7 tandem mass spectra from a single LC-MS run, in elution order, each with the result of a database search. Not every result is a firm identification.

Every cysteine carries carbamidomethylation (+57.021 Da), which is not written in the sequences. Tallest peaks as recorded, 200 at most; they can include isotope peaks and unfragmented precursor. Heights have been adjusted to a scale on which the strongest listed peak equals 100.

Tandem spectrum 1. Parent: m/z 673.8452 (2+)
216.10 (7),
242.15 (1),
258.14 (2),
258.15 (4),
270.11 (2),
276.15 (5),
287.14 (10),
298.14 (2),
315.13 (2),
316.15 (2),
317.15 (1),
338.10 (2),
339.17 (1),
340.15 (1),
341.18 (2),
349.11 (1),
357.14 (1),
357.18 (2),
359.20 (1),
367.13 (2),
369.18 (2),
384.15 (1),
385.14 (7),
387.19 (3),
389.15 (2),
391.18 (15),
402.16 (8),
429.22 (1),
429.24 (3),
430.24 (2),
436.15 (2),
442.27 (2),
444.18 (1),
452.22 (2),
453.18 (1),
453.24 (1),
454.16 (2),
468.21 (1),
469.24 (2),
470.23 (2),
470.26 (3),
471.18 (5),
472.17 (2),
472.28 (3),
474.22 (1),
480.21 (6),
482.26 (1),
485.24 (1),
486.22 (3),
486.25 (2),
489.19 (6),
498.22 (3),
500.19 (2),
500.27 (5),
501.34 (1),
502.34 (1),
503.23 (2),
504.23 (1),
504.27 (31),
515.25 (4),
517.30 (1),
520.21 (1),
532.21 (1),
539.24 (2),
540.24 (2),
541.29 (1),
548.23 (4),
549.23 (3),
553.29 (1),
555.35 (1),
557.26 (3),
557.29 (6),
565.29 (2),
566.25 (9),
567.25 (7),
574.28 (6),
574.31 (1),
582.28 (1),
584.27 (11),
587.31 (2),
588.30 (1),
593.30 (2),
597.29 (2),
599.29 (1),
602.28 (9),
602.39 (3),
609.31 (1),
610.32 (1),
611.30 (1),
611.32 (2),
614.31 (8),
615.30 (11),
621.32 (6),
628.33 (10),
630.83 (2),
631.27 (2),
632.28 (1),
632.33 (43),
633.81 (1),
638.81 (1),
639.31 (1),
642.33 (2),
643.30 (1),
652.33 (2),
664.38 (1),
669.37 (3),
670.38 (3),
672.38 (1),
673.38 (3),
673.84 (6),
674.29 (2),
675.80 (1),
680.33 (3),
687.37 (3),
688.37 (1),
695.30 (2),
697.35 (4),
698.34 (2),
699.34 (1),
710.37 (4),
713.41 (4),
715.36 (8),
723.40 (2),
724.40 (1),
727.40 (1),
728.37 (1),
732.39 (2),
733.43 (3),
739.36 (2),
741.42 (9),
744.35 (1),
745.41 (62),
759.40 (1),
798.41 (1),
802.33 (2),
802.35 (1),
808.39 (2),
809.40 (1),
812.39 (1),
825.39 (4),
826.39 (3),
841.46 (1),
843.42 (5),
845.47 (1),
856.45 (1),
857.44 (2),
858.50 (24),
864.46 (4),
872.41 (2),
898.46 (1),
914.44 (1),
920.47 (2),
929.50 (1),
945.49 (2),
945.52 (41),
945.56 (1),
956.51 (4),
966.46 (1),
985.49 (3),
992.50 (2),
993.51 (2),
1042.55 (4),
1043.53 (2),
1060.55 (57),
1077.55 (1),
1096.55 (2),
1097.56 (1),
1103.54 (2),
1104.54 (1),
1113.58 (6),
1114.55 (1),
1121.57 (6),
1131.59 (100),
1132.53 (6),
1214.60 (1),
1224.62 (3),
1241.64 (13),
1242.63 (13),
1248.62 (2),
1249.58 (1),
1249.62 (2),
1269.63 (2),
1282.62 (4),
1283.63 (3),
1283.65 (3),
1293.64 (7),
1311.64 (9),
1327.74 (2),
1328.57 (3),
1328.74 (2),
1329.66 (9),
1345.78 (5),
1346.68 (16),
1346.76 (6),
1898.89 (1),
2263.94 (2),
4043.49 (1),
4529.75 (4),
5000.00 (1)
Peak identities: 276.15 y2 | 391.18 y3 | 504.27 y4 | 632.33 y5 | 745.41 y6 | 858.50 y7 | 945.52 y8 | 1060.55 y9 | 1131.59 y10 | 216.10 b2 | 287.14 b3 | 402.16 b4 | 489.19 b5 | 602.28 b6 | 715.36 b7 | 843.42 b8 | 956.51 b9 | 258.15 y2-H2O | 486.25 y4-H2O | 614.31 y5-H2O | 615.30 y5-NH3 | 727.40 y6-H2O | 841.46 y7-NH3 | 1042.55 y9-H2O | 1043.53 y9-NH3 | 1113.58 y10-H2O | 557.29 y10-H2O^2 | 1241.64 y11-H2O | 1242.63 y11-NH3 | 621.32 y11-H2O^2 | 270.11 b3-NH3 | 384.15 b4-H2O | 385.14 b4-NH3 | 471.18 b5-H2O | 472.17 b5-NH3 | 584.27 b6-H2O | 697.35 b7-H2O | 698.34 b7-NH3 | 574.28 a6 | 687.37 a7 | 1346.68 prec | 242.15 int(LQ) | 298.14 int(DSL-H2O) | 315.13 int(QAD) | 316.15 int(DSL) | 357.18 int(QID) | 387.19 int(ADSL) | 429.24 int(DSLL) | 442.27 int(SLLQ) | 470.26 int(LQID) | 486.22 int(QIDE) | 688.37 a7+i | 699.34 b7-NH3+i
Peptide call: SQADSLLQIDEK
Conf.: almost certain
Mods: none; Calculated monoisotopic mass: 1345.6725 Da; Cleavages seen: 9 of 11; Stretches of unproven order: S1-Q2, E11-K12

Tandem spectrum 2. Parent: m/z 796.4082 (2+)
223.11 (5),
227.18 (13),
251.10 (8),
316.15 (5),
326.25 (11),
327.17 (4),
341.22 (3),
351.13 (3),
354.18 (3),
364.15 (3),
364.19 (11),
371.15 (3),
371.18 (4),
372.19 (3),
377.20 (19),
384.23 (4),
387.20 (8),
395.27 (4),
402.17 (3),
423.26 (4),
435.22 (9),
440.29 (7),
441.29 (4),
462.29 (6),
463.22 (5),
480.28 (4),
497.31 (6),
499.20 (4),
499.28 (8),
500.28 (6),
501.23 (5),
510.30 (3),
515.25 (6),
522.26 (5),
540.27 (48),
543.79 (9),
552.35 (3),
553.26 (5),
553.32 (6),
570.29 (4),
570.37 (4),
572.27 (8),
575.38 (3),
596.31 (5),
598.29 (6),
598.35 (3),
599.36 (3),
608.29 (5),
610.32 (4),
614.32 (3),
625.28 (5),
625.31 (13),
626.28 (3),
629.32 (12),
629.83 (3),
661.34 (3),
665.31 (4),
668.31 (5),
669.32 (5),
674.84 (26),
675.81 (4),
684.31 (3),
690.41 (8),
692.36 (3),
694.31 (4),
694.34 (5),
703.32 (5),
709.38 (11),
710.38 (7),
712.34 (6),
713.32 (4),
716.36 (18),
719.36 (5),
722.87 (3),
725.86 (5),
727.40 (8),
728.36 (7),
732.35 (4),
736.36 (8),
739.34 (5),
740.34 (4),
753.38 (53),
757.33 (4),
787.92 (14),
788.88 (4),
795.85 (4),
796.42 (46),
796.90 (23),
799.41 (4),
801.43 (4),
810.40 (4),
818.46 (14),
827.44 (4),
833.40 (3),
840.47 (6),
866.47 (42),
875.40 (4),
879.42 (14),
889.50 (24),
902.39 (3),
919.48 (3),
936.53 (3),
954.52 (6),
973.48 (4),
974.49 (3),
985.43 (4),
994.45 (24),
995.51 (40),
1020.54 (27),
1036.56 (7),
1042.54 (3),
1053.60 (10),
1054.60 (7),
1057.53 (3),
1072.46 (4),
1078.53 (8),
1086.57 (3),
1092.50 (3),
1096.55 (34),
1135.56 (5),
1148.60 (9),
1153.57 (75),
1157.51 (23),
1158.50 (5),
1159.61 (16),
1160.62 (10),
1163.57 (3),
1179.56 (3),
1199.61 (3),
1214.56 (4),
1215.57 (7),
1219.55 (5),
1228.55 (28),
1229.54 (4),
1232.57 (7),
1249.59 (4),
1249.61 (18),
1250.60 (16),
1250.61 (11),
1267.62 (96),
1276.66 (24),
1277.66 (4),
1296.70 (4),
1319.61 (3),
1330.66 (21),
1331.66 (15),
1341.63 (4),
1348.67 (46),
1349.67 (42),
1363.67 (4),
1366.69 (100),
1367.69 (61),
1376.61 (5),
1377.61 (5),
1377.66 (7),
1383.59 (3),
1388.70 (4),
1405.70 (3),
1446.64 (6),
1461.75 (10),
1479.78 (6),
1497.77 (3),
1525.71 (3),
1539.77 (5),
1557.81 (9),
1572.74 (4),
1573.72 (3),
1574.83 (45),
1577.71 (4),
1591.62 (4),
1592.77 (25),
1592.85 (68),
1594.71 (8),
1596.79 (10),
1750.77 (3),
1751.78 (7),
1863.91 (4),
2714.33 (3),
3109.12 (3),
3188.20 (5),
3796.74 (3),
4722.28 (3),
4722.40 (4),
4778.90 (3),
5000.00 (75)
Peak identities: 462.29 y4 | 575.38 y5 | 690.41 y6 | 818.46 y7 | 889.50 y8 | 1020.54 y9 | 1148.60 y10 | 1276.66 y11 | 1405.70 y12 | 316.15 b3 | 572.27 b5 | 703.32 b6 | 801.43 y7-NH3 | 694.34 y12-H2O^2 | 1277.66 y11+i
Peptide call: SVEQQMAQDLTLTK
Conf.: highly likely
Mods: none; Calculated monoisotopic mass: 1590.7923 Da; Cleavages seen: 9 of 13; Stretches of unproven order: S1-V2, T11-K14

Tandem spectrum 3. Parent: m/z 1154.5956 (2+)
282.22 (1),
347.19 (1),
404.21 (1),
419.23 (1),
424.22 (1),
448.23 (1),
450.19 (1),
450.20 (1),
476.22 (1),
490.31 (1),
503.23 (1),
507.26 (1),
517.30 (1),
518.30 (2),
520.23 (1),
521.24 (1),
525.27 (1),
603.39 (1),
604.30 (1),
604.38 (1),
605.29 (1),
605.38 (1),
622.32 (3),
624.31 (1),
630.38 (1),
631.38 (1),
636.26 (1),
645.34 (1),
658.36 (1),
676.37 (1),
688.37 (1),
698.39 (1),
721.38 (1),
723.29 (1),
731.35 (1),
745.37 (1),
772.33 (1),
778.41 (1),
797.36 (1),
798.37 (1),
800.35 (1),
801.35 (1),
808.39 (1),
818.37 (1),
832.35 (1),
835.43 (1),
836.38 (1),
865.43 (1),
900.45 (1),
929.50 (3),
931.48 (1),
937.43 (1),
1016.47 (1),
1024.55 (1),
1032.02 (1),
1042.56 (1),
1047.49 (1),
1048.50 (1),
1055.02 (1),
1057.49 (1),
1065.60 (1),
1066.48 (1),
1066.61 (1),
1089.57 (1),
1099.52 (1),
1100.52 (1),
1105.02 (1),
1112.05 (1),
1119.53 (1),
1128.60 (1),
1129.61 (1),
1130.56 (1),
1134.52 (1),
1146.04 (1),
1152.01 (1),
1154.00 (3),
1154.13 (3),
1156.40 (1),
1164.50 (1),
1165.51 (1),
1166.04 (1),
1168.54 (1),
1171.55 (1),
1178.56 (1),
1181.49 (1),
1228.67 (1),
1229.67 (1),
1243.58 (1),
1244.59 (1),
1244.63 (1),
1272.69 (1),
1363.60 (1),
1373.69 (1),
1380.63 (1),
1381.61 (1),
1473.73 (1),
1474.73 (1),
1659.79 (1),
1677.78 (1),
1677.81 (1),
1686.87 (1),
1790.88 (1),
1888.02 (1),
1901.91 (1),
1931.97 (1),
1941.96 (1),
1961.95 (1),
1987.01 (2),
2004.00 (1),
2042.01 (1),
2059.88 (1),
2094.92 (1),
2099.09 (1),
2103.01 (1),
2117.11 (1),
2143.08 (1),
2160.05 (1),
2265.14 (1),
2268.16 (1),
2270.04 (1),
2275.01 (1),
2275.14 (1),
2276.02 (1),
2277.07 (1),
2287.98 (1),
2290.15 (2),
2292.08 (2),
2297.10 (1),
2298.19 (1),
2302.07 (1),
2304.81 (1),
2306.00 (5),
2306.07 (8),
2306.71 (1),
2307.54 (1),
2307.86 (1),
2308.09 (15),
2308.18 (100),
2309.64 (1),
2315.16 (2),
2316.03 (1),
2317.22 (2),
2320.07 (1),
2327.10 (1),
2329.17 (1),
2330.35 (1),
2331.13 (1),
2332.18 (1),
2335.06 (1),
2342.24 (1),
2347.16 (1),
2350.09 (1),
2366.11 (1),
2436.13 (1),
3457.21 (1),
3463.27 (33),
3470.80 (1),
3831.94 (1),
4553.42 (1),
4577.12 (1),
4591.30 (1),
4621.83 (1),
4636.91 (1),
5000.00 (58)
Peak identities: 424.22 y3 | 525.27 y4 | 622.32 y5 | 721.38 y6 | 778.41 y7 | 835.43 y8 | 1243.58 y11 | 1380.63 y12 | 1677.81 y15 | 1790.88 y16 | 1987.01 y18 | 419.23 b4 | 518.30 b5 | 631.38 b6 | 1228.67 b11 | 1686.87 b16 | 507.26 y4-H2O | 604.30 y5-H2O | 605.29 y5-NH3 | 1363.60 y12-NH3 | 731.35 y13-H2O^2 | 1659.79 y15-H2O | 490.31 a5 | 2308.18 prec | 1229.67 b11+i | 1244.59 y11+i
Peptide call: (pyro)-QPIPVLPTVHYNMGGVPTNYK
Conf.: about even

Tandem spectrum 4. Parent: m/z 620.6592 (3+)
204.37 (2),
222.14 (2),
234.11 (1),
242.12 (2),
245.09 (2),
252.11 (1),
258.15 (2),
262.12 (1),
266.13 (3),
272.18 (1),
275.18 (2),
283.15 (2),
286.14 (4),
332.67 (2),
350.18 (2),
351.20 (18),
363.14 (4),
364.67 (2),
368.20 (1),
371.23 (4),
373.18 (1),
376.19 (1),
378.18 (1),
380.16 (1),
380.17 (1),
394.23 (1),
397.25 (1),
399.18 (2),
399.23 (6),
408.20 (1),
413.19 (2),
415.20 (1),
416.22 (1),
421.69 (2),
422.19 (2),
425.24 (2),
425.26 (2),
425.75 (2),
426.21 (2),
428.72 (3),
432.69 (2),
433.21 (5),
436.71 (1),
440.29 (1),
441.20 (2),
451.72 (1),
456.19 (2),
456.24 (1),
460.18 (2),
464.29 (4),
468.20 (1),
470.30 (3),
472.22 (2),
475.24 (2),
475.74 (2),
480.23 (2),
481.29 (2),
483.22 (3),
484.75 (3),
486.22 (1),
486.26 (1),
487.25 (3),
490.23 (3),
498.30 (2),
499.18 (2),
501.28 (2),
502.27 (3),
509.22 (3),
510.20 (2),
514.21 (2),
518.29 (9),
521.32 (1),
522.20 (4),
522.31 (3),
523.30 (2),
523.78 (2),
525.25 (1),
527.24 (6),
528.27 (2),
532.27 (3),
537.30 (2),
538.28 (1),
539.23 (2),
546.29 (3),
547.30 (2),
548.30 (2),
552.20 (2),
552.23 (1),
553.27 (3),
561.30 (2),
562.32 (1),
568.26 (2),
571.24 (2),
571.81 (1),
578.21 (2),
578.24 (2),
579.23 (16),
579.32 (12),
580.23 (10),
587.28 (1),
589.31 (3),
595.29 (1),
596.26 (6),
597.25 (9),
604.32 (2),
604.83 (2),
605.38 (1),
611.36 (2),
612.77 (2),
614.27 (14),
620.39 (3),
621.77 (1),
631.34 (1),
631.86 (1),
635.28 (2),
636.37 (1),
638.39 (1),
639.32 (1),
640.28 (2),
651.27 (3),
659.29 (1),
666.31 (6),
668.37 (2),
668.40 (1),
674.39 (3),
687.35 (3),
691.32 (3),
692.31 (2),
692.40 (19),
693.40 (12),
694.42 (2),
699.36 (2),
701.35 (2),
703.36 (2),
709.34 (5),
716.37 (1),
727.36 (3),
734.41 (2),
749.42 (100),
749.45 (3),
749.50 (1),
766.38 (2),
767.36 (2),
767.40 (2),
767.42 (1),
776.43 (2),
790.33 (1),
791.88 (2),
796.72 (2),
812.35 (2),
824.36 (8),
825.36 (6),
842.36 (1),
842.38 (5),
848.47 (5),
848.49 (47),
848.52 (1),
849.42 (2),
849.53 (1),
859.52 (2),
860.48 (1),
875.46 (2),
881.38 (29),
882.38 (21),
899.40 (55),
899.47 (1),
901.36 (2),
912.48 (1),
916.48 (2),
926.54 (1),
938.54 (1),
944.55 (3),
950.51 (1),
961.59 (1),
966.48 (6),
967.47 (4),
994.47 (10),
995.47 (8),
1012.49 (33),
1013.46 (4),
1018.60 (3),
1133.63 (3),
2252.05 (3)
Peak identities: 351.20 y3 | 464.29 y4 | 579.32 y5 | 692.40 y6 | 749.42 y7 | 848.49 y8 | 961.59 y9 | 481.29 y9^2 | 1018.60 y10 | 1133.63 y11 | 266.13 b2 | 380.17 b3 | 527.24 b4 | 614.27 b5 | 727.36 b6 | 842.38 b7 | 421.69 b7^2 | 899.40 b8 | 1012.49 b9 | 561.30 y5-H2O | 674.39 y6-H2O | 944.55 y9-NH3 | 363.14 b3-NH3 | 509.22 b4-H2O | 596.26 b5-H2O | 597.25 b5-NH3 | 709.34 b6-H2O | 824.36 b7-H2O | 413.19 b7-NH3^2 | 881.38 b8-H2O | 441.20 b8-H2O^2 | 994.47 b9-H2O | 699.36 a6 | 252.11 int(HN) | 286.14 int(LDG) | 376.19 int(DLF) | 399.18 int(HNF) | 399.23 int(LDGL) | 433.21 int(DLFG) | 422.19 b7^2+i | 693.40 y6+i | 825.36 b7-H2O+i | 882.38 b8-H2O+i | 995.47 b9-H2O+i
Peptide call: QHNFSLDGLVGIDLFGK
Conf.: almost certain
Mods: none; Calculated monoisotopic mass: 1858.9577 Da; Cleavages seen: 13 of 16; Stretches of unproven order: Q1-H2, F15-K17

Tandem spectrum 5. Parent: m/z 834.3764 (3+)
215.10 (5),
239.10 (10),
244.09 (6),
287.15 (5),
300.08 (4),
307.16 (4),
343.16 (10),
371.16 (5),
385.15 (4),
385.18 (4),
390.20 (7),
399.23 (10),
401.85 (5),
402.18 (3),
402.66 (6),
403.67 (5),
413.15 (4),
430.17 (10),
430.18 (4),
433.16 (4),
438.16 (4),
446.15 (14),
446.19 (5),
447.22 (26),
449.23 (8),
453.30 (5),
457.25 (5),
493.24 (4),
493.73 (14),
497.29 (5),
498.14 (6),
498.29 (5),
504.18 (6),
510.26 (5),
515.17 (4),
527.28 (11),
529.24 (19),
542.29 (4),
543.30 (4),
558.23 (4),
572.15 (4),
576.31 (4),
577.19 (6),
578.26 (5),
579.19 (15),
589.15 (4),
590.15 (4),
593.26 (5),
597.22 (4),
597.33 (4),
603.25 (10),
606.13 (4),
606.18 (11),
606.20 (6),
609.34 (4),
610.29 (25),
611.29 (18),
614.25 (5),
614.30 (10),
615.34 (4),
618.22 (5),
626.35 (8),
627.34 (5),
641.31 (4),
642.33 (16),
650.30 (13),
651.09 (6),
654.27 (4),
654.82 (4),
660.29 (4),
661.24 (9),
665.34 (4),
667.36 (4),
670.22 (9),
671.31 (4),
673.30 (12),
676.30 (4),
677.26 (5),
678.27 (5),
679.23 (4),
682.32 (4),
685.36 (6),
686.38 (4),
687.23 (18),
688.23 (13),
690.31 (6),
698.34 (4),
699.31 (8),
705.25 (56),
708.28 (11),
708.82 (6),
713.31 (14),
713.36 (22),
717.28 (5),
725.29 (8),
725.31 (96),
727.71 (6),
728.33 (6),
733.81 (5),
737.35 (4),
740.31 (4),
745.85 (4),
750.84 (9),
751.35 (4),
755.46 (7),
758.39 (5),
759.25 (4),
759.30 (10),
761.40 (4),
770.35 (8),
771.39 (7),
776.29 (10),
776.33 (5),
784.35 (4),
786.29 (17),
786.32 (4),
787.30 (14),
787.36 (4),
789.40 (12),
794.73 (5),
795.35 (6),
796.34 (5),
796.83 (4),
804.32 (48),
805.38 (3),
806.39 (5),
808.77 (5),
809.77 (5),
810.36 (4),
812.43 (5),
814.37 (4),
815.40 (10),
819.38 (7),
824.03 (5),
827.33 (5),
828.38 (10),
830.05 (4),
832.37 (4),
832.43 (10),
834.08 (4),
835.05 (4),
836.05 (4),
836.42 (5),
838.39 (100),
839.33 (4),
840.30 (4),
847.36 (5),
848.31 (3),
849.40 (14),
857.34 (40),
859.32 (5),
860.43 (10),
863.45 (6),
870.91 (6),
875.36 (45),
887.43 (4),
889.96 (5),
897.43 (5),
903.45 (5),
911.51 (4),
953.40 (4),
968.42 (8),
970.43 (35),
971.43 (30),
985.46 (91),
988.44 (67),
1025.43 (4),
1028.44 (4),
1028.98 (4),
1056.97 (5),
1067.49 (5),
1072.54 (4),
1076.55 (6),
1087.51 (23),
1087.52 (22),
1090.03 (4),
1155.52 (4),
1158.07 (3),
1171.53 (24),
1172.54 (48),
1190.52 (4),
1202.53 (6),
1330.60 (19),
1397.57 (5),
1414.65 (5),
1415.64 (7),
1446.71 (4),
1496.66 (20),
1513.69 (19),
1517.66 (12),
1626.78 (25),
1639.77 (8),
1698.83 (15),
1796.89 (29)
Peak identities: 390.20 y3 | 447.22 y4 | 610.29 y5 | 725.31 y6 | 838.39 y7 | 985.46 y8 | 493.24 y8^2 | 1171.53 y9 | 650.30 y10^2 | 1513.69 y12 | 1626.78 y13 | 849.40 y14^2 | 1796.89 y15 | 446.15 b4 | 606.18 b5 | 705.25 b6 | 804.32 b7 | 875.36 b8 | 988.44 b9 | 1087.51 b10 | 1202.53 b11 | 1330.60 b12 | 215.10 y4-H2O^2 | 593.26 y5-NH3 | 708.28 y6-NH3 | 641.31 y10-H2O^2 | 699.31 y11-NH3^2 | 1496.66 y12-NH3 | 805.38 y13-NH3^2 | 300.08 b3-NH3 | 589.15 b5-NH3 | 857.34 b8-H2O | 970.43 b9-H2O | 776.33 a7 | 847.36 a8 | 828.38 prec-H2O^3 | 244.09 int(DQ) | 343.16 int(VDQ) | 430.17 int(DQW) | 529.24 int(VDQW) | 611.29 y5+i | 971.43 b9-H2O+i
Peptide call: SNDECVVALVDQWFLDYGNEK
Conf.: highly likely
Mods: only the fixed ones; Calculated monoisotopic mass: 2500.1217 Da; Cleavages seen: 15 of 20; Stretches of unproven order: S1-E4, N19-K21

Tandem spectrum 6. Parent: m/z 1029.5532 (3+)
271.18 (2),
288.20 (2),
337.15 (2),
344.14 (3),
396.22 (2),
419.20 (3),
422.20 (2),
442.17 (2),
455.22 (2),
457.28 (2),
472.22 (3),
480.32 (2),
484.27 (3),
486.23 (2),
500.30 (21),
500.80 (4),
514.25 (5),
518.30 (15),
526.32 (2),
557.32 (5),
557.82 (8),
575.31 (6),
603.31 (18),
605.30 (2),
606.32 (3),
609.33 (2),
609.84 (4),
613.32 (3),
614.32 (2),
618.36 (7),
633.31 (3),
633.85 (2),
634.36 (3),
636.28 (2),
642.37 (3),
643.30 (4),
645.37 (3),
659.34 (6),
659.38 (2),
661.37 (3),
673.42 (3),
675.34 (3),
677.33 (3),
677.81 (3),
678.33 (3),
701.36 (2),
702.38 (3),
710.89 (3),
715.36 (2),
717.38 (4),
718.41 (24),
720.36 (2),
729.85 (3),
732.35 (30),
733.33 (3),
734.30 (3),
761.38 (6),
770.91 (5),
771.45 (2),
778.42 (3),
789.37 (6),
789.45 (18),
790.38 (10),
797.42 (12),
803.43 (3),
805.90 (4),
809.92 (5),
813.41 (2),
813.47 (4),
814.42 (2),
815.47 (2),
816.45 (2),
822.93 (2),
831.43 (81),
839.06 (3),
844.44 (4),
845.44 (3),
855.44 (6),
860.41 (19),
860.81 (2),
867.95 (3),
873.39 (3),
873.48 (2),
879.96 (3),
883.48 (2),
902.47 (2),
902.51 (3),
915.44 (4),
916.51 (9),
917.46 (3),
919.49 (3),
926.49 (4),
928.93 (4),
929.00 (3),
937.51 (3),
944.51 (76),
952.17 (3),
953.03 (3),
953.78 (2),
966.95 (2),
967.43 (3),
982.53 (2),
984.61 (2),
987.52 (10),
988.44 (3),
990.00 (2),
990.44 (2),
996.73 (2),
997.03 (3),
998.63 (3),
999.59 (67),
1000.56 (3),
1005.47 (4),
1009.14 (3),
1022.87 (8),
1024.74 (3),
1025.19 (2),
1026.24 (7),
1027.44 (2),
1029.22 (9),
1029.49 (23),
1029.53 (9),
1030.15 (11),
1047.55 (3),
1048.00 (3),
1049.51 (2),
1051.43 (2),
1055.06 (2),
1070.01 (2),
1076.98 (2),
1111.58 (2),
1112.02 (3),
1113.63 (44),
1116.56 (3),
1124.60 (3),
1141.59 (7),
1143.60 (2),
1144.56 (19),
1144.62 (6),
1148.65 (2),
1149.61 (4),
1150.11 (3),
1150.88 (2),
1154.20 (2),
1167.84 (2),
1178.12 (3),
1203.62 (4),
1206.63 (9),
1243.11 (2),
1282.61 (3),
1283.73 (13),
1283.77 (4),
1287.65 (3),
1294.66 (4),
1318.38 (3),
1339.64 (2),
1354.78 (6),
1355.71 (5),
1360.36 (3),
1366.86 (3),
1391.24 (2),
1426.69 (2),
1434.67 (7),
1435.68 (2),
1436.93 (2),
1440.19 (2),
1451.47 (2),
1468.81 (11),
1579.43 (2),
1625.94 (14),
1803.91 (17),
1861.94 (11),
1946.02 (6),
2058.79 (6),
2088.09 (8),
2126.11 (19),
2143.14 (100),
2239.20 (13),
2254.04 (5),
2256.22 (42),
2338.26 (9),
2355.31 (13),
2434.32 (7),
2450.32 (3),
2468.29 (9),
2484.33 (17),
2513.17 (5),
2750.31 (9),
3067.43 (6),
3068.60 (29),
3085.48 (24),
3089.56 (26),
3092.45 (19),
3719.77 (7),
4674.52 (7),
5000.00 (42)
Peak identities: 288.20 y2 | 518.30 y4 | 718.41 y6 | 789.45 y7 | 999.59 y9 | 500.30 y9^2 | 1113.63 y10 | 557.32 y10^2 | 1283.73 y12 | 642.37 y12^2 | 1354.78 y13 | 1468.81 y14 | 2143.14 y20 | 2256.22 y21 | 2355.31 y22 | 2484.33 y23 | 419.20 b4 | 603.31 b6 | 732.35 b7 | 831.43 b8 | 944.51 b9 | 1803.91 b17 | 2088.09 b20 | 271.18 y2-NH3 | 633.85 y12-NH3^2 | 2126.11 y20-NH3 | 2239.20 y21-NH3 | 2338.26 y22-NH3 | 472.22 b5-H2O | 813.41 b8-H2O | 926.49 b9-H2O | 1287.65 b12-H2O | 803.43 a8 | 916.51 a9 | 634.36 y12-NH3^2+i | 814.42 b8-H2O+i
Peptide call: AFAEALEVIPYTLAENAGLNPIATVTELR
Conf.: highly likely
Mods: none; Calculated monoisotopic mass: 3085.6336 Da; Cleavages seen: 14 of 28; Stretches of unproven order: A1-E4, A5-L6, P10-E15, G18-L19, P21-I22, T24-V25, T26-E27, L28-R29

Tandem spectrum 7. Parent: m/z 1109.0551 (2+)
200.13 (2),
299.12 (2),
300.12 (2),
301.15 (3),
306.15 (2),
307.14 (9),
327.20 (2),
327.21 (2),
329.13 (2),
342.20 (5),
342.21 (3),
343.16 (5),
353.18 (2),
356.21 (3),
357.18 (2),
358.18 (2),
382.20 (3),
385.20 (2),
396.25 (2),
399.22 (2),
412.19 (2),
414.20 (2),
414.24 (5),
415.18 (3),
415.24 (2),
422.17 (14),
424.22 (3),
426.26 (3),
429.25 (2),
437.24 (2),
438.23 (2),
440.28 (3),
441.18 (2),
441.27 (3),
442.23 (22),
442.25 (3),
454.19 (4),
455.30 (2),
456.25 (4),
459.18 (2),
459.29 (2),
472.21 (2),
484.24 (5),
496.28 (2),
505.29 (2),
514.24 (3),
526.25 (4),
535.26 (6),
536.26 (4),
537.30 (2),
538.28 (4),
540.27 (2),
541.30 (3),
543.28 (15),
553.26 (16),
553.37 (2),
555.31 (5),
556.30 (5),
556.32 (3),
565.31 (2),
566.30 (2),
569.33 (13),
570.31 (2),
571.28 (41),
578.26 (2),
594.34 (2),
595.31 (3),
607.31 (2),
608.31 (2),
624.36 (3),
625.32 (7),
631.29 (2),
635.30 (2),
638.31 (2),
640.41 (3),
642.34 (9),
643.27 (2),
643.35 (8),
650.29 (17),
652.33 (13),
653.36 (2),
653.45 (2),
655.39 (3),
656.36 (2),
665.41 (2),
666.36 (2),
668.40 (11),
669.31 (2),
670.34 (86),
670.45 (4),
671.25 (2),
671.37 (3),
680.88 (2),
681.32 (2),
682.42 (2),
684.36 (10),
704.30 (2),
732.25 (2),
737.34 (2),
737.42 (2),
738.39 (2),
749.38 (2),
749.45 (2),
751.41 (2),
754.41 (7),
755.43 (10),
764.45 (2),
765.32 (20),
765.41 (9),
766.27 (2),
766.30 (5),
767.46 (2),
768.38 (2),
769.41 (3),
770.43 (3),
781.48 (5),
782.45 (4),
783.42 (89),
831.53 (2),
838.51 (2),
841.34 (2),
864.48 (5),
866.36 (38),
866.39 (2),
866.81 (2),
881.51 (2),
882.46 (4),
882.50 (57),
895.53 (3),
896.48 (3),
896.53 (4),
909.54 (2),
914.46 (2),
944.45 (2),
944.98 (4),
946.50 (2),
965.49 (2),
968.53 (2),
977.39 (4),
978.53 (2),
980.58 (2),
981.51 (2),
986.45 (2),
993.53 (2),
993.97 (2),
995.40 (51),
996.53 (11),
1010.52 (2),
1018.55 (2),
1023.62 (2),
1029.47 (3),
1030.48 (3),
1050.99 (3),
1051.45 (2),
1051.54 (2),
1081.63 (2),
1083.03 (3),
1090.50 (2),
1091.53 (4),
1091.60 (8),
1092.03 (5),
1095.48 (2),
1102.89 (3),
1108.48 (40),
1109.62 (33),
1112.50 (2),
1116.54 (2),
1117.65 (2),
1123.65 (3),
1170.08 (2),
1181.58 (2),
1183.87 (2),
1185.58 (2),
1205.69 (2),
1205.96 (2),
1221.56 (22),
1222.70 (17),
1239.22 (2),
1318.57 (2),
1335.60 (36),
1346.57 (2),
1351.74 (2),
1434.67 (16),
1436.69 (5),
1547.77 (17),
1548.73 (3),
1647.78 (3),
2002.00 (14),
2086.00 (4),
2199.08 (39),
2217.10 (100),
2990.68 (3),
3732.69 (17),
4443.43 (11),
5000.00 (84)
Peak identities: 422.17 y3 | 535.26 y4 | 650.29 y5 | 765.32 y6 | 866.36 y7 | 995.40 y8 | 1221.56 y10 | 1335.60 y11 | 1434.67 y12 | 1547.77 y13 | 944.98 y16^2 | 1051.54 y19^2 | 442.23 b5 | 571.28 b6 | 670.34 b7 | 783.42 b8 | 882.50 b9 | 996.53 b10 | 1222.70 b12 | 1351.74 b13 | 977.39 y8-H2O | 1318.57 y11-NH3 | 424.22 b5-H2O | 553.26 b6-H2O | 652.33 b7-H2O | 765.41 b8-H2O | 864.48 b9-H2O | 978.53 b10-H2O | 1091.60 b11-H2O | 1205.69 b12-NH3 | 414.24 a5 | 543.28 a6 | 642.34 a7 | 755.43 a8 | 2217.10 prec | 327.21 int(LVN) | 342.20 int(LEV) | 357.18 int(GGLE) | 441.27 int(EVLV) | 536.26 y4+i
Peptide call: DVGGLEVLVNLLETDDLDCK
Conf.: almost certain
Mods: only the fixed ones; Calculated monoisotopic mass: 2216.0882 Da; Cleavages seen: 14 of 19; Stretches of unproven order: V2-G4, D18-K20

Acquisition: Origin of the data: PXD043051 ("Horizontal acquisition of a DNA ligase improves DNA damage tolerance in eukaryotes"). The sample was obtained from Adineta vaga. Sample details: material: whole animal soluble protein extract. Proteins were proteolysed with trypsin. Spectra from timsTOF Pro.